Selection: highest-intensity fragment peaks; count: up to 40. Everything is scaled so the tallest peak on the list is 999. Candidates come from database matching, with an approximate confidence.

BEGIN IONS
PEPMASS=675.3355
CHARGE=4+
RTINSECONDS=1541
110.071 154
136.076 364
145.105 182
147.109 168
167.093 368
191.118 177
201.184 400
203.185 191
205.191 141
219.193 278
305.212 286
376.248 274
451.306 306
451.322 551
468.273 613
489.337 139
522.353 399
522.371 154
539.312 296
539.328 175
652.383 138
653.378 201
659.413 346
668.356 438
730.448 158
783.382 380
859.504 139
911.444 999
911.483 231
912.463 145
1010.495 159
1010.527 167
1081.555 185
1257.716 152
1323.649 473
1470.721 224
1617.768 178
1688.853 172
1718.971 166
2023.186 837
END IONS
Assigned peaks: 451.32: y1 +K[iTRAQ8plex] | 522.35: y2 +A | 659.41: y3 +H | 730.45: y4 +A | 859.50: y5 +E | 1323.65: y9 | 1470.72: y10 +F | 1617.77: y11 +F | 1688.85: y12 +A | 468.27: b1 +[iTRAQ8plex]-Y | 539.31: b2 +A | 668.36: b3 +E | 783.38: b4 +D | 911.44: b5 +Q | 1010.50: b6 +V | 1081.56: b7 +A | 110.07: imm. H | 136.08: imm. Y | 305.21: whole tag
Peptide: [iTRAQ8plex]-YAEDQVAFFN[Deamidated]DYAEAHAK[iTRAQ8plex]
How sure: fairly high, 90%
Mods: an iTRAQ 8-plex tag on the N-terminus, deamidation on N10 and an iTRAQ 8-plex tag on K18
Error: -1.6 ppm
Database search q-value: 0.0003
Measured neutral mass: 2697.313 Da
Order taken from the database: N10-A13

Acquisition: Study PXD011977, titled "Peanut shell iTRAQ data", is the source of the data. organism=Arachis hypogaea. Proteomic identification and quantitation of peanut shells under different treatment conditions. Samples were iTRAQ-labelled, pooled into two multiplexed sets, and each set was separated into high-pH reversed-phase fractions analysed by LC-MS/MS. Recorded for this sample: run type: fraction series; material: shell; extract: high-pH reversed-phase peptide fraction; itraq channels: mixed treatment conditions. Protease used: trypsin. The instrument used was TripleTOF 5600.